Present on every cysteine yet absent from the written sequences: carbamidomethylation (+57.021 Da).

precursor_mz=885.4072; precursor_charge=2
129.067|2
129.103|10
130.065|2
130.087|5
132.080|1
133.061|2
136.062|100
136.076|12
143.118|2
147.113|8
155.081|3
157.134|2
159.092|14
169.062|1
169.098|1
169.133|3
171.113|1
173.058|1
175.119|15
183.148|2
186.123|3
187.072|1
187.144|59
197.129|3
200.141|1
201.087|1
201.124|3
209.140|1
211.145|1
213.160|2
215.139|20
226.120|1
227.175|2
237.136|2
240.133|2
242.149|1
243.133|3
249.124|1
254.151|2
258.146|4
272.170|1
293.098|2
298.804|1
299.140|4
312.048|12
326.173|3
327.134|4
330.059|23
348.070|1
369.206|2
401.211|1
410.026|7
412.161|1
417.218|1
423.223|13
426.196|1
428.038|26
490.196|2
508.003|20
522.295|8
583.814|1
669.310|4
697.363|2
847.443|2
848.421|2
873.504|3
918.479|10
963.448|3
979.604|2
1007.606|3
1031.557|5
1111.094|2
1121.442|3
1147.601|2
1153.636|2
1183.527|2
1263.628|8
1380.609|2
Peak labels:
147.113,y(1)+
423.223,y(3)+
522.295,y(4)+
848.421,y(6)+
963.448,y(7)+
1183.527,y(9)+
215.139,b(2)+
129.103,y(1)-H2O+
130.087,y(1)-NH3+
258.146,y(2)-H2O+
197.129,b(2)-H2O+
326.173,b(3)-H2O+
187.144,a(2)+
136.076,immonium Y
159.092,immonium W
Possible identities:
1. TLEGWGYDYYVFEK [firm, 99%]
PTMs: none; Molecular formula: C86H112N16O25; Error: +0.8 ppm; Intensity explained: 34%; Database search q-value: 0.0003; Observed mass: 1768.800 Da

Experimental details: The proteins underwent trypsin digestion.